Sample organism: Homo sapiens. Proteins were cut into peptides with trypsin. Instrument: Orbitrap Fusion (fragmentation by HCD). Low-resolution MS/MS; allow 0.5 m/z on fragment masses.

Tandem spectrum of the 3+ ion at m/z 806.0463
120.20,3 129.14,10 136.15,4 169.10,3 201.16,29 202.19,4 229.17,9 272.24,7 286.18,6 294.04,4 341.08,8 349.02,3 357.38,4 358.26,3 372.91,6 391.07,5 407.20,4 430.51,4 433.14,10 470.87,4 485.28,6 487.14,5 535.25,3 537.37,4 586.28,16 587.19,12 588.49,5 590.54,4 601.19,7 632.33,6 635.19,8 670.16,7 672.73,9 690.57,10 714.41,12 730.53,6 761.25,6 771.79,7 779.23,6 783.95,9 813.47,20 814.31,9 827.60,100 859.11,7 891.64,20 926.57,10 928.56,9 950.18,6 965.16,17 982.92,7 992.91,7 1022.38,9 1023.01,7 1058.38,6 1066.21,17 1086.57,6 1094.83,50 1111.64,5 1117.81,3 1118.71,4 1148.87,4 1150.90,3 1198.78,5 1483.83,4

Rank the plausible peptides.
DLGSDFQPPDFRDLPEWEPR, probability 0.99

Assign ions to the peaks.
immonium F at 120.20; a2 or y3++ at 201.16; b2 at 229.17; y2 at 272.24; b3 at 286.18; y6++ at 407.20; b6 at 635.19; y10++ at 672.73; y11++ at 730.53; y12++ at 779.23; y6 at 813.47; y6 13C at 814.31; y13++ at 827.60; y14++ at 891.64; y7 at 926.57; y15++ at 965.16; y16++ at 1022.38; y17++ at 1066.21; y18++ at 1094.83